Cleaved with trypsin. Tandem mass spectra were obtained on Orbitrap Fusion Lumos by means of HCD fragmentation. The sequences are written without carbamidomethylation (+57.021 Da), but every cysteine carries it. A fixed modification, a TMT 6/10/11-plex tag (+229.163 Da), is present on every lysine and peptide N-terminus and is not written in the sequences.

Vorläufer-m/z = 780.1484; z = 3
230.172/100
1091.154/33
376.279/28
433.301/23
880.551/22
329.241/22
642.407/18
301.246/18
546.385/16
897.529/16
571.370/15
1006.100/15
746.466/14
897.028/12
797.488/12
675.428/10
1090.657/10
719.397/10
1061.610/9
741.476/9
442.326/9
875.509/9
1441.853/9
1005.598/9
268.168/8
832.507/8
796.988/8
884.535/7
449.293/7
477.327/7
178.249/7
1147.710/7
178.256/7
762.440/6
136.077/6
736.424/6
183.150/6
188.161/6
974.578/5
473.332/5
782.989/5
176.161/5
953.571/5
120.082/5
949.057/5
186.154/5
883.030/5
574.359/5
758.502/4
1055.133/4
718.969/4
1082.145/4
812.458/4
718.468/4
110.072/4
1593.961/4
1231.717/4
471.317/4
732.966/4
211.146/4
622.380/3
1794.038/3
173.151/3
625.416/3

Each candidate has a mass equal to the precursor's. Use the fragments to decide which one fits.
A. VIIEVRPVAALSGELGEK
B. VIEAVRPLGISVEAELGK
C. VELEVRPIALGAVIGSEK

Candidate B. b and y ions matched in the spectrum: 8 for A, 23 for B and 6 for C.

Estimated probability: 0.99
Explained peaks: 183.150 int. PL-CO, 211.146 int. PL, 230.172 whole tag, 268.168 int. PLG, 301.246 a1, 329.241 b1, 376.279 y1, 433.301 y2, 442.326 b2, 449.293 b6²⁺, 546.385 y3, 571.370 b3, 574.359 b9-NH3²⁺, 642.407 b4, 675.428 y4, 741.476 b5, 746.466 y5, 796.988 b13²⁺, 797.488 b13²⁺+i, 832.507 b14²⁺, 875.509 y6, 880.551 b6-NH3, 884.535 y15²⁺, 897.028 b15²⁺, 897.529 b15²⁺+i, 949.057 y16²⁺, 953.571 b16²⁺, 974.578 y7, 1005.598 y17²⁺, 1006.100 y17²⁺+i, 1061.610 y8, 1147.710 b9-NH3, 1231.717 y10, 1441.853 y12